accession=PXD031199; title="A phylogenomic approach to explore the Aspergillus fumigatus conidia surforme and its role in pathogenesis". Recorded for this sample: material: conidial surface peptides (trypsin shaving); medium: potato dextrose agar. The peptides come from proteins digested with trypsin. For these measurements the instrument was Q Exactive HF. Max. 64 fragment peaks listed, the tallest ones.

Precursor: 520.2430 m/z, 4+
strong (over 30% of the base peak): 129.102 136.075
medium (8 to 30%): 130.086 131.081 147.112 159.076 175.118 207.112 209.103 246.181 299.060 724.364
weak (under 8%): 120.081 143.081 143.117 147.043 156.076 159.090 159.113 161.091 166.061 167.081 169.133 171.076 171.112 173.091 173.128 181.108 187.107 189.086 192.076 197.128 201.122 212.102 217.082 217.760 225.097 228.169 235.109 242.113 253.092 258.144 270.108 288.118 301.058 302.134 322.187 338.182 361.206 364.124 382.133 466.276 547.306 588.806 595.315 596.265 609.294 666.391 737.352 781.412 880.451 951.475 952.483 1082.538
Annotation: 147.112 y1 +K | 246.181 y2 +V | 361.206 y3 +D | 181.108 y3++ | 547.306 y5 +SV | 235.109 b2 +YA | 129.102 y1-H2O | 130.086 y1-NH3 | 228.169 y2-H2O | 207.112 a2 | 258.144 int(SAV) | 302.134 int(SVD) | 364.124 int(EDH-H2O) | 382.133 int(EDH) | 136.075 imm(Y)
First choice: YASAVEDHYKDDHSVDVK
Certainty: moderate
Precursor neutral mass: 2076.943 Da